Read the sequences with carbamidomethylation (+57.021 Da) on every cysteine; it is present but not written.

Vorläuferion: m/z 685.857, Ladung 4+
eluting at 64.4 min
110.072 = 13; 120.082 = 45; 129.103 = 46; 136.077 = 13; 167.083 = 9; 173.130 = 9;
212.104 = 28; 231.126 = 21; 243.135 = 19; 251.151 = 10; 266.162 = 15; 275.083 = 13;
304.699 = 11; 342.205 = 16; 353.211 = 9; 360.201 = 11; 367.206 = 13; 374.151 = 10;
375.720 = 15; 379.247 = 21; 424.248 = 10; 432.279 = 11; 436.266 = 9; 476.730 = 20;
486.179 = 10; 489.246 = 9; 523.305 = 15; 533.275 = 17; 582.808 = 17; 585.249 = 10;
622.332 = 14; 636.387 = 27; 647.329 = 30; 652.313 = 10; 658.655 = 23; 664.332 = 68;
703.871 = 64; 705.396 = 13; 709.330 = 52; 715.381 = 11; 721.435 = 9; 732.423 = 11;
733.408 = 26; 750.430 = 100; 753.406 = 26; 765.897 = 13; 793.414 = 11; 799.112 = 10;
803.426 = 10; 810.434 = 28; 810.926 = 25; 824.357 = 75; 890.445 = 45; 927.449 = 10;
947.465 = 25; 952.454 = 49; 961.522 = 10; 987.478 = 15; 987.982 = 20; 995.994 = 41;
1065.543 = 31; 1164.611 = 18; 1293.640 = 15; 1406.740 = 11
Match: KHIGSINPNCNVLEVIKDGYENAR [99%]
Theoretical neutral mass: 2739.3762 Da; Intensity explained: 79%; Backbone bonds with an ion: 20 of 23; From protein: [Pyruvate dehydrogenase (acetyl-transferring)] kinase isozyme 1, mitochondrial (PDK1, Q15118); Position in protein: 214-237; Protein's organism: Homo sapiens; Neutral mass: 2739.399 Da
Peak identities: 110.072 [immonium H] | 136.077 [immonium Y] | 212.104 [int(NP)] | 243.135 [int(LE)] | 251.151 [int(HI)] | 266.162 [b2] | 275.083 [int(NC)] | 342.205 [int(VLE)] | 360.201 [y3] | 367.206 [b7-17(2+)] | 374.151 [int(CNV)] | 375.720 [b7(2+)] | 379.247 [b3] | 424.248 [b8(2+)] | 436.266 [b4] | 476.730 [y8(2+)] | 486.179 [int(NPNC)] | 489.246 [y4] | 523.305 [b5] | 533.275 [y9(2+)] | 582.808 [y10(2+)] | 585.249 [int(PNCNV)] | 636.387 [b6] | 647.329 [y11(2+)] | 652.313 [y5] | 664.332 [y17(3+)] | 703.871 [y12(2+)] | 709.330 [y6] | 715.381 [b13-18(2+)] | 732.423 [b7-18] | 733.408 [b7-17] | 750.430 [b7] | 753.406 [y13(2+)] | 810.434 [y14(2+)] | 824.357 [y7] | 890.445 [y15(2+)] | 947.465 [y16(2+)] | 952.454 [y8] | 961.522 [b9] | 987.478 [y17-17(2+)] | 987.982 [y17-17(2+) 13C] | 995.994 [y17(2+)] | 1065.543 [y9] | 1164.611 [y10] | 1293.640 [y11] | 1406.740 [y12]

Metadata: The sample was sourced from Homo sapiens. Conditions of this sample: extract: whole proteome; method: triplex SILAC (light/medium/heavy), basic reversed-phase fractionation, Q Exactive; silac mix: light DMSO, medium lenalidomide 1 uM, heavy lenalidomide 10 uM; fraction: 17. Digestion protease: trypsin. The method of fragmentation was HCD.